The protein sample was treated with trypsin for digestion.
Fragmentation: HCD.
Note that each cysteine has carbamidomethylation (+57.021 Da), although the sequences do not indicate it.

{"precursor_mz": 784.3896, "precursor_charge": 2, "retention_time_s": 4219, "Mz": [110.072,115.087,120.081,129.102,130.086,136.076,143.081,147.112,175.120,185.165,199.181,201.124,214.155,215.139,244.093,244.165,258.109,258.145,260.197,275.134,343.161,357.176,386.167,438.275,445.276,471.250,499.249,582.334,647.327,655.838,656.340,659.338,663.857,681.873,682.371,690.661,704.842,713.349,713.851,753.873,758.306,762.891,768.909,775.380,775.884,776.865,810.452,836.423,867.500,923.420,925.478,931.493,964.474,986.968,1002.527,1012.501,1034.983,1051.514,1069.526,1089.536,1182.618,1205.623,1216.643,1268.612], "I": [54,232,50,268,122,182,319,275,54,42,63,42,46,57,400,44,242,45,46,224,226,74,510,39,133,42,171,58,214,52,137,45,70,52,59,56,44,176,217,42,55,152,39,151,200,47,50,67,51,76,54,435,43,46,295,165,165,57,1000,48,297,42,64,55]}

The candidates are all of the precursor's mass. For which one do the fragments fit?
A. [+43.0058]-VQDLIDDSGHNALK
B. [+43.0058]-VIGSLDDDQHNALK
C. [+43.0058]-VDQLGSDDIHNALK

C, namely [+43.0058]-VDQLGSDDIHNALK.

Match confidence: almost certain, 99%
Interpreted peaks:
147.112: y1 +K
260.197: y2 +L
445.276: y4 +NA
582.334: y5 +H
810.452: y7 +DI
925.478: y8 +D
1012.501: y9 +S
1069.526: y10 +G
1182.618: y11 +L
655.838: y12^2 +Q
713.349: y13^2 +D
143.081: b1 +[+43.0058]-V
258.109: b2 +D
386.167: b3 +Q
499.249: b4 +L
129.102: y1-18
130.086: y1-17
1051.514: y10-18
647.327: y12-17^2
704.842: y13-17^2
115.087: a1
775.380: parent-18^2
775.884: parent-17^2
244.093: internal DQ
258.145: internal LGS
357.176: internal DQL
110.072: imm H
713.851: y13^2 isotope